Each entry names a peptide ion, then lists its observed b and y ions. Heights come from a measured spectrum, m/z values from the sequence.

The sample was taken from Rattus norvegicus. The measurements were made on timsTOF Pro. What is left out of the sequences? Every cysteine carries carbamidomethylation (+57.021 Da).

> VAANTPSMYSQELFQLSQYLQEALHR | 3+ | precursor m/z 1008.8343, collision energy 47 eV
(1392.65, 68) [b13]
(1357.72, 27) [y11]
(1284.63, 74) [y21(2+)]
(1150.52, 27) [b11]
(1029.55, 52) [y8]
(1002.02, 86) [y16(2+)]
(625.34, 82) [y5]
(554.29, 49) [b6]
(496.30, 100) [y4]
(457.24, 76) [b5]
(356.19, 100) [b4]

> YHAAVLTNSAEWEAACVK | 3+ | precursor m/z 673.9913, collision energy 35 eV
(1157.56, 39) [b11]
(1150.52, 20) [y10]
(1063.49, 13) [y9]
(1028.52, 22) [b10]
(992.45, 49) [y8]
(957.48, 11) [b9]
(937.43, 19) [b17(2+)]
(870.45, 18) [b8]
(863.41, 63) [y7]
(756.40, 25) [b7]
(677.33, 100) [y6]
(672.32, 31) [b12(2+)]
(655.36, 34) [b6]
(579.28, 36) [b11(2+)]
(548.29, 81) [y5]
(542.27, 54) [b5]
(514.76, 48) [b10(2+)]
(479.24, 57) [b9(2+)]
(477.25, 46) [y4]
(443.20, 33) [b4]
(432.21, 28) [y7(2+)]
(406.21, 20) [y3]
(378.71, 43) [b7(2+)]
(372.17, 21) [b3]
(301.13, 30) [b2]
(246.18, 30) [y2]

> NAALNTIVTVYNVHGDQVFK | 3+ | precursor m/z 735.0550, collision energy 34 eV
(1305.66, 15) [y11]
(1206.59, 13) [y10]
(1043.53, 28) [y9]
(1009.54, 40) [y18(2+)]
(974.02, 52) [y17(2+)]
(917.48, 48) [y16(2+)]
(860.46, 60) [y15(2+)]
(830.42, 46) [y7]
(809.93, 58) [y14(2+)]
(753.39, 70) [y13(2+)]
(703.86, 44) [y12(2+)]
(698.38, 23) [b7]
(693.36, 53) [y6]
(653.33, 48) [y11(2+)]
(636.34, 40) [y5]
(585.30, 13) [b6]
(522.27, 91) [y9(2+)]
(521.31, 44) [y4]
(484.25, 30) [b5]
(415.71, 100) [y7(2+)]
(393.25, 76) [y3]
(370.21, 7) [b4]
(257.12, 81) [b3]

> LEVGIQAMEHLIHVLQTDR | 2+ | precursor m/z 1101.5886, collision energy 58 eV
(1690.87, 24) [y14]
(1491.77, 40) [y12]
(1360.73, 37) [y11]
(1334.71, 15) [b12]
(1231.69, 29) [y10]
(1221.63, 27) [b11]
(1108.55, 71) [b10]
(1094.63, 20) [y9]
(981.55, 45) [y8]
(868.46, 90) [y7]
(731.40, 43) [y6]
(711.40, 23) [b7]
(632.34, 100) [y5]
(519.25, 96) [y4]
(512.31, 58) [b5]
(399.22, 80) [b4]

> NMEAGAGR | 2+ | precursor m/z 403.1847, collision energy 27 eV
(691.32, 28) [y7]
(560.28, 100) [y6]
(431.24, 64) [y5]
(375.13, 8) [b3]
(360.20, 23) [y4]
(303.18, 12) [y3]
(246.09, 9) [b2]
(232.14, 3) [y2]

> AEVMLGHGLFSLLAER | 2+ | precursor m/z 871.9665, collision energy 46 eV
(1199.65, 60) [y11]
(1005.57, 23) [y9]
(835.47, 60) [y7]
(738.36, 32) [b7]
(601.30, 63) [b6]
(431.20, 100) [b4]
(300.16, 73) [b3]

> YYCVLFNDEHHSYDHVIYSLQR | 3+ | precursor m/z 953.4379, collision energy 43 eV
(1380.69, 28) [y11]
(1266.59, 38) [y20(2+)]
(1186.57, 76) [y19(2+)]
(1137.04, 100) [y18(2+)]
(1130.60, 19) [y9]
(1080.50, 36) [y17(2+)]
(1075.46, 35) [b8]
(1015.57, 39) [y8]
(1006.96, 58) [y16(2+)]
(990.90, 54) [b15(2+)]
(892.43, 63) [y14(2+)]
(846.39, 54) [b6]
(779.44, 72) [y6]
(759.38, 57) [y12(2+)]
(586.23, 72) [b4]
(508.29, 45) [y8(2+)]
(487.16, 59) [b3]
(327.13, 74) [b2]

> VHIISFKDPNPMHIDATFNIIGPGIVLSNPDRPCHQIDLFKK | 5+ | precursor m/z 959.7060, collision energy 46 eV
(1439.77, 22) [y25(2+)]
(1379.71, 19) [b12]
(1309.22, 14) [y23(2+)]
(1308.18, 32) [b24(2+)]
(1285.67, 19) [y10]
(1252.68, 23) [y22(2+)]
(1231.14, 69) [b22(2+)]
(1202.63, 33) [b21(2+)]
(1196.13, 100) [y21(2+)]
(1188.62, 20) [y9]
(1167.62, 73) [y20(2+)]
(1151.62, 15) [b10]
(1146.09, 32) [b20(2+)]
(1119.10, 39) [y19(2+)]
(1090.59, 33) [y18(2+)]
(1089.54, 40) [b19(2+)]
(1034.04, 75) [y17(2+)]
(1032.52, 31) [b18(2+)]
(1028.59, 5) [y8]
(984.51, 72) [y16(2+)]
(958.99, 33) [b17(2+)]
(940.53, 18) [b8]
(927.97, 55) [y15(2+)]
(908.46, 32) [b16(2+)]
(884.45, 29) [y14(2+)]
(872.95, 11) [b15(2+)]
(827.43, 26) [y13(2+)]
(825.50, 43) [b7]
(815.43, 40) [b14(2+)]
(763.47, 10) [y6]
(758.89, 30) [b13(2+)]
(721.39, 38) [y11(2+)]
(650.39, 33) [y5]
(576.31, 31) [b10(2+)]
(550.33, 10) [b5]
(535.36, 36) [y4]
(463.30, 14) [b4]
(422.28, 10) [y3]
(350.22, 59) [b3]
(237.13, 58) [b2]